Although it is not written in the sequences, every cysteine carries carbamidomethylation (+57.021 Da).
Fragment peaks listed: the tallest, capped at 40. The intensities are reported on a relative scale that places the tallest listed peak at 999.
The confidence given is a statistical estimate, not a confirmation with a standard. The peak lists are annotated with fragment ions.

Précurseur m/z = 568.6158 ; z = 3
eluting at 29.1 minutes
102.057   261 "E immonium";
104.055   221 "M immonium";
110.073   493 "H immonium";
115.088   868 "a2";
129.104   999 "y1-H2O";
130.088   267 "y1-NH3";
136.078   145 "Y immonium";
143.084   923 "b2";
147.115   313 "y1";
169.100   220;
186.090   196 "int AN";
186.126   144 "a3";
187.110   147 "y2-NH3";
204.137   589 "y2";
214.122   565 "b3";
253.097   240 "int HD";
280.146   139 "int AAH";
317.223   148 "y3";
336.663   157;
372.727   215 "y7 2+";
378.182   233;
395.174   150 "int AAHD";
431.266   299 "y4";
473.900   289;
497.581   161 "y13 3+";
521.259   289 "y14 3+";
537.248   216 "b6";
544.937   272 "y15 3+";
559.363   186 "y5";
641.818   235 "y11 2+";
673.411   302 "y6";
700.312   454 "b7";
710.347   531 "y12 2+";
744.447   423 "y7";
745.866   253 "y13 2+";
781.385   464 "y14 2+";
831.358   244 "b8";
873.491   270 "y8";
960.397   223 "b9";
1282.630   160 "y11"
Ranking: {"AAAAHDYMEANKNIGK": "high, 90%"}
Modified residues: none
Calculated mass: 1702.8097 Da
Bond coverage: 15 of 15
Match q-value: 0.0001
Order not fixed by the main ion series: none

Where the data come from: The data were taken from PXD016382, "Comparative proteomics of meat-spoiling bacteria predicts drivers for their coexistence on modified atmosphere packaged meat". Sample details: material: bacterial cells; medium: meat simulation medium; time: exponential growth phase. Proteins were digested with trypsin. Measured on Q Exactive HF-X (HCD).